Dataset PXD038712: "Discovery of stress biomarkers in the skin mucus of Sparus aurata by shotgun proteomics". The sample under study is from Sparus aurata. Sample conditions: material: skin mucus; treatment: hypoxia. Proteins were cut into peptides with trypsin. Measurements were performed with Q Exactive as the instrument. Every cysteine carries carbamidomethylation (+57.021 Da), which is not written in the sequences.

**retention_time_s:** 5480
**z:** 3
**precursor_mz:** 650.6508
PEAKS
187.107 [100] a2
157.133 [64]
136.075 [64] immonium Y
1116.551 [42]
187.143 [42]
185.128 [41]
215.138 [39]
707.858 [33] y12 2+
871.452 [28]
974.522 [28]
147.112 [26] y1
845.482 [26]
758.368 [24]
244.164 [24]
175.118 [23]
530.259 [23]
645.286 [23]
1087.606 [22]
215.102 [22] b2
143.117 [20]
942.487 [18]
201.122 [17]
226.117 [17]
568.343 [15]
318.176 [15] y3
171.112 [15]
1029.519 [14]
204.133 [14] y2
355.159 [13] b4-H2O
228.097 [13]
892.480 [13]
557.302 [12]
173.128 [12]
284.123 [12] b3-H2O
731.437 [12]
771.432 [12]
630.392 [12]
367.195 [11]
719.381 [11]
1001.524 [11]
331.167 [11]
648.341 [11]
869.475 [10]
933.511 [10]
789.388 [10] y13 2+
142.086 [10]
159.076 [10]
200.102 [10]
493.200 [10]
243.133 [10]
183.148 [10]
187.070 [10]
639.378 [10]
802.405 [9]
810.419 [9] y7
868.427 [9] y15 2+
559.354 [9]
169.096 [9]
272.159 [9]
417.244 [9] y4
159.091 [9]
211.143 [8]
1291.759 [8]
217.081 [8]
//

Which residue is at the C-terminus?
Lysine, symbol K.

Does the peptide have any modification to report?
None to report.

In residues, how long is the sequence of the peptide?
Number of residues: 17.

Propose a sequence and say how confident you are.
{"DVSAYPQEHLYVMVNGK": "99%"}

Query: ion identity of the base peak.
For m/z 187.107, the assignment is a2: the first 2 residues (DV), charge 1+, minus CO.

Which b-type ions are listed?
b2.

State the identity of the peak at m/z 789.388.
m/z 789.388 is identified as y13 2+, representing the last 13 residues (YPQEHLYVMVNGK), charge 2+.

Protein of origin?
Methylosome subunit pICln (CLNS1A, A0A671UA57), residues 67 to 83.